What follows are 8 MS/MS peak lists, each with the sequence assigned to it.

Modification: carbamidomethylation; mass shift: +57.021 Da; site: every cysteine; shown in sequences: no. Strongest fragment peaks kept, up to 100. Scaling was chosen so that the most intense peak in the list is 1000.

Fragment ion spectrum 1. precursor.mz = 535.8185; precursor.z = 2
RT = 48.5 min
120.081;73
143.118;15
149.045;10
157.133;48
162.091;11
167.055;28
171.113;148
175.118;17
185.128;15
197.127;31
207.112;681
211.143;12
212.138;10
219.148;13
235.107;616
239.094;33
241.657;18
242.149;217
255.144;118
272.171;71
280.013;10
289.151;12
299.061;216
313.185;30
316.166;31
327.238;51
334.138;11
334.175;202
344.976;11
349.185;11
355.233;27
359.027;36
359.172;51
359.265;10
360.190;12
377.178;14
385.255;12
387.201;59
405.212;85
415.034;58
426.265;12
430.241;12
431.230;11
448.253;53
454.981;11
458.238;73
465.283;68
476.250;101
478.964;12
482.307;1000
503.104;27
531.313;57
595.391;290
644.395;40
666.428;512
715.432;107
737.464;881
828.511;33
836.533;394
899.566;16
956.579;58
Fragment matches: 175.118 (y1 +R); 272.171 (y2 +P); 385.255 (y3 +L); 482.307 (y4 +P); 595.391 (y5 +I); 666.428 (y6 +A); 737.464 (y7 +A); 836.533 (y8 +V); 235.107 (b2 +SF); 334.175 (b3 +V); 405.212 (b4 +A); 476.250 (b5 +A); 255.144 (y2-NH3); 465.283 (y4-NH3); 316.166 (b3-H2O); 387.201 (b4-H2O); 458.238 (b5-H2O); 207.112 (a2); 448.253 (a5); 143.118 (int VA-CO); 157.133 (int AI-CO); 171.113 (int VA); 185.128 (int AI); 211.143 (int IP); 242.149 (int VAA); 355.233 (int VAAI); 120.081 (imm(F))
Best candidate: SFVAAIPLPR
Confidence in the match: 0.99
Mods: none; Precursor mass error: -5.6 ppm; Explained intensity: 84%; Observed mass: 1069.622 Da; Order taken from the database: S1-F2

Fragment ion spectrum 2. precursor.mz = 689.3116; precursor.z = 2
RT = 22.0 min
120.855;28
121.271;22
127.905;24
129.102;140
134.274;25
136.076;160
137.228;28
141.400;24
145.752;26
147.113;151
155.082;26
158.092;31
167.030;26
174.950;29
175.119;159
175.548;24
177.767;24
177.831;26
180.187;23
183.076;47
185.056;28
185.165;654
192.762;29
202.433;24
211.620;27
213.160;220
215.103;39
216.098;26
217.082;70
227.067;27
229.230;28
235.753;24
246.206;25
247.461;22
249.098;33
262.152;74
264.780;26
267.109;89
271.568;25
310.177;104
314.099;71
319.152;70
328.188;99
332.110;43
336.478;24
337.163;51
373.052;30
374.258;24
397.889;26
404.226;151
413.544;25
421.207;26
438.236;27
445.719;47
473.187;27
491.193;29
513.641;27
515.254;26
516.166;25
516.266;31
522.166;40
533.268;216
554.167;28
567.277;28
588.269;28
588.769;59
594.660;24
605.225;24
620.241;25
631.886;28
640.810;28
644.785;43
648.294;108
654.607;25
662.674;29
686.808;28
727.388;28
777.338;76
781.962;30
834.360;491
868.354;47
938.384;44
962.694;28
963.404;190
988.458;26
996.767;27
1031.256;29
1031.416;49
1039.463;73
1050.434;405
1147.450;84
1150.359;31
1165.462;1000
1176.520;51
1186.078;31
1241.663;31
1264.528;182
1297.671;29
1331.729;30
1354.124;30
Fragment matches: 175.119 (y1 +R); 262.152 (y2 +S); 404.226 (y4 +AA); 533.268 (y5 +E); 648.294 (y6 +D); 777.338 (y7 +E); 834.360 (y8 +G); 963.404 (y9 +E); 1050.434 (y10 +S); 1165.462 (y11 +D); 1264.528 (y12 +V); 213.160 (b2 +IV); 328.188 (b3 +D); 158.092 (y1-NH3); 515.254 (y5-H2O); 1147.450 (y11-H2O); 310.177 (b3-H2O); 185.165 (a2); 215.103 (int VD); 217.082 (int SE); 314.099 (int DSE-H2O); 332.110 (int DSE)
Best candidate: IVDSEGEDEAASR
Confidence in the match: 0.99
Mods: none; Precursor mass error: +2.2 ppm; Explained intensity: 61%; Observed mass: 1376.609 Da; Order taken from the database: none

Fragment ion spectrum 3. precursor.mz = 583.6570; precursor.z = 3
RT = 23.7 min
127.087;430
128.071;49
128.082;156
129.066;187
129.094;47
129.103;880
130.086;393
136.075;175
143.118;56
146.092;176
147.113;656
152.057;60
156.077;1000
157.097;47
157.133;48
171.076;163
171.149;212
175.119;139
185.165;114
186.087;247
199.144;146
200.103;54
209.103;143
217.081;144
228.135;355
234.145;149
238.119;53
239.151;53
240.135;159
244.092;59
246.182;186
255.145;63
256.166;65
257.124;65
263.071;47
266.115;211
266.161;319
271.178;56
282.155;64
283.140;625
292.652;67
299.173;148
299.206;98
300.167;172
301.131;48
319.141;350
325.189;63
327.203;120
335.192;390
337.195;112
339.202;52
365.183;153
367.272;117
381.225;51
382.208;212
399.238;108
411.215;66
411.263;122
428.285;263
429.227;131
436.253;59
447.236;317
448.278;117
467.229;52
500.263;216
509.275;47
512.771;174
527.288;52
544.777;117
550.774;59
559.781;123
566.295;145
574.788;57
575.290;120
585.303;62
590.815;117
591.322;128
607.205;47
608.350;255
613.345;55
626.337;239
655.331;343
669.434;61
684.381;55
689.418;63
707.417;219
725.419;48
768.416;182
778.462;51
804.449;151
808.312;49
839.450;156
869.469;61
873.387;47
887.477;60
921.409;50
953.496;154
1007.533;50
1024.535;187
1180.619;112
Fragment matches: 156.077 (y1 +H); 319.141 (y2 +Y); 447.236 (y3 +K); 292.652 (y4^2+ +H); 655.331 (y5 +A); 768.416 (y6 +L); 839.450 (y7 +A); 953.496 (y8 +N); 1024.535 (y9 +A); 512.771 (y9^2+); 1180.619 (y11 +GV); 590.815 (y11^2+); 626.337 (y12^2+ +A); 300.167 (b2 +[Carbamyl]-QK); 399.238 (b3 +V); 301.131 (y2-H2O); 429.227 (y3-H2O); 282.155 (b2-H2O); 283.140 (b2-NH3); 381.225 (b3-H2O); 382.208 (b3-NH3); 608.350 (b6-H2O); 707.417 (b7-H2O); 778.462 (b8-H2O); 228.135 (int VAG); 256.166 (int ALA); 257.124 (int ANA); 299.173 (int NAL); 327.203 (int VVAG); 500.263 (int AHKY); 136.075 (imm(Y))
Best candidate: [Carbamyl]-QKVVAGVANALAHKYH
Confidence in the match: 0.98
Mods: carbamylation on the N-terminus; Precursor mass error: +0.6 ppm; Explained intensity: 41%; Observed mass: 1747.949 Da; Order taken from the database: Q1-K2, G6-V7

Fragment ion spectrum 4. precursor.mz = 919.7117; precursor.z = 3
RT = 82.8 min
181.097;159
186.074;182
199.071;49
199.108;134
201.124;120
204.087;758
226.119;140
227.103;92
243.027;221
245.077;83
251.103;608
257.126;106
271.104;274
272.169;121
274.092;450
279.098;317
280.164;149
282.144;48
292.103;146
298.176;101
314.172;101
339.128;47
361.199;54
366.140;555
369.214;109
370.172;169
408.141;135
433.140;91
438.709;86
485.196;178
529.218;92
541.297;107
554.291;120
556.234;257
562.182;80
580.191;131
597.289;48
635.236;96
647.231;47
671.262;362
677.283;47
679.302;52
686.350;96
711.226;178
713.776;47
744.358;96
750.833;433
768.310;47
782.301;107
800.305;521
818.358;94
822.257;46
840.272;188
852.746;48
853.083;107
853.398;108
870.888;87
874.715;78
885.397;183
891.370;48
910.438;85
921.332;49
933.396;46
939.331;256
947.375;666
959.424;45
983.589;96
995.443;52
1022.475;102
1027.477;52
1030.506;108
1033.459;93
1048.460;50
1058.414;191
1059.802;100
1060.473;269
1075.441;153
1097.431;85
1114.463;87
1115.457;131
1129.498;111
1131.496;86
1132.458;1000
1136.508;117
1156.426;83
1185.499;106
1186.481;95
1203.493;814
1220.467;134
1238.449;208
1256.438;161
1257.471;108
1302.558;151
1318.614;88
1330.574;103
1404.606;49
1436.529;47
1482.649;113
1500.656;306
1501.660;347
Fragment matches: 271.104 (y2 +DH); 370.172 (y3 +V); 485.196 (y4 +D); 556.234 (y5 +A); 671.262 (y6 +D); 800.305 (y7 +E); 947.375 (y8 +F); 1075.441 (y9 +Q); 1132.458 (y10 +G); 1203.493 (y11 +A); 1302.558 (y12 +V); 1500.656 (y14 +PT); 750.833 (y14^2+); 279.098 (b2 +DY); 408.141 (b3 +E); 580.191 (b5 +DG); 711.226 (b6 +M); 840.272 (b7 +E); 939.331 (b8 +V); 782.301 (y7-H2O); 1058.414 (y9-NH3); 529.218 (y9-H2O^2+); 1186.481 (y11-NH3); 1482.649 (y14-H2O); 562.182 (b5-H2O); 822.257 (b7-H2O); 921.332 (b8-H2O); 1238.449 (b11-H2O); 251.103 (a2); 181.097 (int TP-H2O); 199.108 (int TP); 201.124 (int TV); 245.077 (int ED); 257.126 (int AGQ); 280.164 (int PTV-H2O); 298.176 (int PTV); 369.214 (int PTVA); 433.140 (int EDGM); 554.291 (int PTVAGQ); 1501.660 (y14 M+1)
Best candidate: DYEDGMEVDTTPTVAGQFEDADVDH via the M+1 peak
Confidence in the match: 0.90
Mods: none; Explained intensity: 58%; Observed mass: 2756.113 Da (M+1 peak); Order taken from the database: D1-Y2, D4-G5, D9-T11, P12-T13, D24-H25

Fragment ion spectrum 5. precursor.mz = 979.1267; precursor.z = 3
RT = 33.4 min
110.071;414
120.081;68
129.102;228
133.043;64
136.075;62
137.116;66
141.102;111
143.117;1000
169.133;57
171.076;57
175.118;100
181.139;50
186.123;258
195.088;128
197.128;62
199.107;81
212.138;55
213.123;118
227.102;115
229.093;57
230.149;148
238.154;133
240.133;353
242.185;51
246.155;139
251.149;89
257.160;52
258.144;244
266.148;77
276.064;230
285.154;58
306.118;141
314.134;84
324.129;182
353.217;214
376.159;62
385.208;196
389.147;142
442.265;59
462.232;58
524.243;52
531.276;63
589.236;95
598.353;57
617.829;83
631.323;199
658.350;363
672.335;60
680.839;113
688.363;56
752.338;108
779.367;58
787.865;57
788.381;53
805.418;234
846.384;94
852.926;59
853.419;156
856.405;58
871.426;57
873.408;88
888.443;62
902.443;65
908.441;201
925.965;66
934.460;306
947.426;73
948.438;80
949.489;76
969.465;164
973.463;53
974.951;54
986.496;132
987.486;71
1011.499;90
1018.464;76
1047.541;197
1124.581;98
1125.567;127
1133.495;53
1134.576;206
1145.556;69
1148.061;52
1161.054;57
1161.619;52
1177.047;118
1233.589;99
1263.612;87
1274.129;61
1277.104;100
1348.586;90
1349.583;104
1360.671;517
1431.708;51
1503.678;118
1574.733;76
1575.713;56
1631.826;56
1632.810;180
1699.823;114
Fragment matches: 175.118 (y1 +R); 246.155 (y2 +A); 462.232 (y4 +SE); 658.350 (y6 +PV); 805.418 (y7 +F); 934.460 (y8 +E); 1047.541 (y9 +I); 1134.576 (y10 +S); 1263.612 (y11 +E); 1360.671 (y12 +P); 680.839 (y12^2+); 1431.708 (y13 +A); 974.951 (y17^2+); 276.064 (b2 +CD); 389.147 (b3 +L); 873.408 (b7); 986.496 (b8 +L); 672.335 (b11^2+ +KDN); 1503.678 (b12 +C); 1574.733 (b13 +A); 787.865 (b13^2+); 969.465 (b8-NH3); 133.043 (a1); 314.134 (int PES); 120.081 (imm(F))
Best candidate: CDLKENLLKDNCAPESIEFPVSEAR via the M+1 peak
Confidence in the match: 0.85
Could also be: something unlisted [0.15]
Mods: only the fixed ones; Explained intensity: 30%; Observed mass: 2934.358 Da (M+1 peak); Order taken from the database: C1-D2, K4-L7, K9-N11, P20-V21, S22-E23

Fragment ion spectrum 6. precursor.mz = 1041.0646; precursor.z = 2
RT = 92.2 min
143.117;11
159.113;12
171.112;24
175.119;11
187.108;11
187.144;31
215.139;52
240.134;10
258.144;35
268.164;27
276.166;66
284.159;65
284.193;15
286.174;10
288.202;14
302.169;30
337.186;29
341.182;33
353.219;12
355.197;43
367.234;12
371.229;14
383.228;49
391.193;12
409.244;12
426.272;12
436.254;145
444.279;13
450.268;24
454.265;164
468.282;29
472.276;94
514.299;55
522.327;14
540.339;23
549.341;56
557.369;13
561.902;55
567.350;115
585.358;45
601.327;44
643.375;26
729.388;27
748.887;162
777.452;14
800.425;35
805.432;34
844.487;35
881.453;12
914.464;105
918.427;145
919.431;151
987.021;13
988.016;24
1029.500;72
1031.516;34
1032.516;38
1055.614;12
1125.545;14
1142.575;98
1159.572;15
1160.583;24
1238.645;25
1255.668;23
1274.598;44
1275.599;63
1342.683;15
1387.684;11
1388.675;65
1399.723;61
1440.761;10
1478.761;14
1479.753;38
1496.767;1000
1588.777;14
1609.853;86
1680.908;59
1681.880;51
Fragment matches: 175.119 (y1 +R); 288.202 (y2 +L); 514.299 (y4 +PE); 601.327 (y5 +S); 729.388 (y6 +Q); 800.425 (y7 +A); 914.464 (y8 +N); 1029.500 (y9 +D); 1142.575 (y10 +L); 1255.668 (y11 +I); 1342.683 (y12 +S); 1399.723 (y13 +G); 1496.767 (y14 +P); 748.887 (y14^2+); 1609.853 (y15 +L); 805.432 (y15^2+); 1680.908 (y16 +A); 215.139 (b2 +TL); 302.169 (b3 +S); 472.276 (b5 +VA); 585.358 (b6 +L); 1125.545 (y10-NH3); 1238.645 (y11-NH3); 1478.761 (y14-H2O); 1479.753 (y14-NH3); 284.159 (b3-H2O); 383.228 (b4-H2O); 454.265 (b5-H2O); 567.350 (b6-H2O); 187.144 (a2); 444.279 (a5); 143.117 (int VA-CO); 159.113 (int SV-CO); 171.112 (int VA); 187.108 (int SV); 240.134 (int SVA-H2O); 258.144 (int SVA); 268.164 (int LPG); 355.197 (int LPGS); 371.229 (int LSVA); 468.282 (int PGSIL)
Best candidate: TLSVALPGSILDNAQSPELR
Confidence in the match: 0.99
Mods: none; Precursor mass error: -0.9 ppm; Explained intensity: 68%; Observed mass: 2080.115 Da; Order taken from the database: T1-L2, P17-E18

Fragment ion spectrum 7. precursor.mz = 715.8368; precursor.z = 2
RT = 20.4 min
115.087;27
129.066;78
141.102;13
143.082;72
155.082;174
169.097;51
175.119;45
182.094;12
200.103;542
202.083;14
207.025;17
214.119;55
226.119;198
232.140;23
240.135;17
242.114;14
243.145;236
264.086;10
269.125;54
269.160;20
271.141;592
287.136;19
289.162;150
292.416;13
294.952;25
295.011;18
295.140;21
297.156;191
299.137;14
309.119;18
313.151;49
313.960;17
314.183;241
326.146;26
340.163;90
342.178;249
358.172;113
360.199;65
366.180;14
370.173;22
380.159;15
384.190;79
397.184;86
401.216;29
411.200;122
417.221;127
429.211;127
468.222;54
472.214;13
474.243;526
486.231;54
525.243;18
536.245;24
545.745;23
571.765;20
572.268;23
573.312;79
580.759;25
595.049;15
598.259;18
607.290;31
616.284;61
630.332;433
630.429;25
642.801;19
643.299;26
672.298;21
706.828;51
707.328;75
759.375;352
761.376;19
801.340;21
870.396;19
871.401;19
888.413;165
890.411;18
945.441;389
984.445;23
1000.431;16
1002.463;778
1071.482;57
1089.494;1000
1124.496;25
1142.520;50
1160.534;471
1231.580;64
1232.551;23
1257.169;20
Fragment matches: 175.119 (y1 +R); 232.140 (y2 +G); 289.162 (y3 +G); 360.199 (y4 +A); 417.221 (y5 +G); 474.243 (y6 +G); 573.312 (y7 +V); 630.332 (y8 +G); 759.375 (y9 +E); 888.413 (y10 +E); 945.441 (y11 +G); 1002.463 (y12 +G); 1089.494 (y13 +S); 1160.534 (y14 +A); 1231.580 (y15 +A); 616.284 (y15^2+); 129.066 (b2 +GA); 200.103 (b3 +A); 271.141 (b4 +A); 342.178 (b5 +A); 429.211 (b6 +S); 486.231 (b7 +G); 672.298 (b9 +GE); 801.340 (b10 +E); 1071.482 (b14); 1142.520 (b15 +A); 984.445 (y12-H2O); 536.245 (y13-H2O^2+); 571.765 (y14-H2O^2+); 642.801 (y16-H2O^2+); 643.299 (y16-NH3^2+); 182.094 (b3-H2O); 411.200 (b6-H2O); 468.222 (b7-H2O); 525.243 (b8-H2O); 1124.496 (b15-H2O); 243.145 (a4); 314.183 (a5); 401.216 (a6); 706.828 (p-H2O^2+); 707.328 (p-NH3^2+); 115.087 (int AA-CO); 143.082 (int AA); 202.083 (int SGG); 214.119 (int AAA); 287.136 (int AASG); 572.268 (y14-H2O^2+ M+1)
Best candidate: GAAAASGGEEGVGGAGGR
Confidence in the match: 0.99
Mods: none; Precursor mass error: +3.1 ppm; Explained intensity: 82%; Observed mass: 1429.659 Da; Order taken from the database: G1-A2

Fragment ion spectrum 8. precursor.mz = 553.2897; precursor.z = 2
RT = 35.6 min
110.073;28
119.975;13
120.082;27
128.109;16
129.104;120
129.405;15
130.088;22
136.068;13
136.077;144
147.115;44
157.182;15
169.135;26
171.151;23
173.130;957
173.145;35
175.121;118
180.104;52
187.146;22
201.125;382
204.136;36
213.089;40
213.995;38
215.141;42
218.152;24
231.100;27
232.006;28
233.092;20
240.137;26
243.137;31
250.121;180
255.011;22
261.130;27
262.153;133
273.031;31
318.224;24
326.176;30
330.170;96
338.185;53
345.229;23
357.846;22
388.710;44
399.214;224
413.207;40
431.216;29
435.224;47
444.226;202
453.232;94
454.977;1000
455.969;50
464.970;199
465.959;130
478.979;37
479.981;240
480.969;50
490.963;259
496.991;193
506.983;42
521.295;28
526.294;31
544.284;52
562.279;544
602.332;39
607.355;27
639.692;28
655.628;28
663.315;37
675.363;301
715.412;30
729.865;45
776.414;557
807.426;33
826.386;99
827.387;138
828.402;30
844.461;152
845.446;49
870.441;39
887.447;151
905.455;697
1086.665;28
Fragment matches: 175.121 (y1 +R); 262.153 (y2 +S); 399.214 (y3 +H); 562.279 (y4 +Y); 675.363 (y5 +L); 338.185 (y5^2+); 776.414 (y6 +T); 388.710 (y6^2+); 905.455 (y7 +E); 453.232 (y7^2+); 201.125 (b2 +SL); 330.170 (b3 +E); 431.216 (b4 +T); 887.447 (y7-H2O); 444.226 (y7-H2O^2+); 413.207 (b4-H2O); 526.294 (b5-H2O); 173.130 (a2); 544.284 (p-H2O^2+); 187.146 (int TL-CO); 213.089 (int ET-H2O); 215.141 (int TL); 231.100 (int ET); 243.137 (int LE); 110.073 (imm(H)); 136.077 (imm(Y))
Best candidate: SLETLYHSR
Confidence in the match: 0.99
Mods: none; Precursor mass error: +7.7 ppm; Explained intensity: 56%; Observed mass: 1104.565 Da; Order taken from the database: S1-L2

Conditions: The sample analysed here came from Homo sapiens. Spectra were acquired by HCD fragmentation.